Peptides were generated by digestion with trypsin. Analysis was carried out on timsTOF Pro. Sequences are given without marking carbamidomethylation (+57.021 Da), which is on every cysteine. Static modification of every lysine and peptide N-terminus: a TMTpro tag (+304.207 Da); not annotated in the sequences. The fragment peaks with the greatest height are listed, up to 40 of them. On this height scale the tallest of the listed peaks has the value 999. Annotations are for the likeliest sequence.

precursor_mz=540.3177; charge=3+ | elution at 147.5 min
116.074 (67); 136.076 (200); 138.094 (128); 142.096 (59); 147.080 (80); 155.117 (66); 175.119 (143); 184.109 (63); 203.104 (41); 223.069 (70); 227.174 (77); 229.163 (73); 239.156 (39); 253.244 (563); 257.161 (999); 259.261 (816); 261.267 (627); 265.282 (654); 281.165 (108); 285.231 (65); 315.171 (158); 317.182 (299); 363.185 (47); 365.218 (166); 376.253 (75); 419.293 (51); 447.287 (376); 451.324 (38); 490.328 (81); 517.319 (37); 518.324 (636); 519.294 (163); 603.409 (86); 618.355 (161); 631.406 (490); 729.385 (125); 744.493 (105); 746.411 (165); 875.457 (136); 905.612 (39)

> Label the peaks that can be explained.
175.119 y1+ | 519.294 y5+ | 618.355 y6+ | 746.411 y7+ | 875.457 y8+ | 376.253 b1+ | 447.287 b2+ | 518.324 b3+ | 631.406 b4+ | 744.493 b5+ | 257.161 y2-NH3+ | 729.385 y7-NH3+ | 419.293 a2+ | 490.328 a3+ | 603.409 a4+ | 227.174 internal LL

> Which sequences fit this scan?
AAALLEQVASSVR
Confidence: almost certain

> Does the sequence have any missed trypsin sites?
Missed cleavages: none.

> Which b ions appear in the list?
b1, b2, b3, b4 and b5.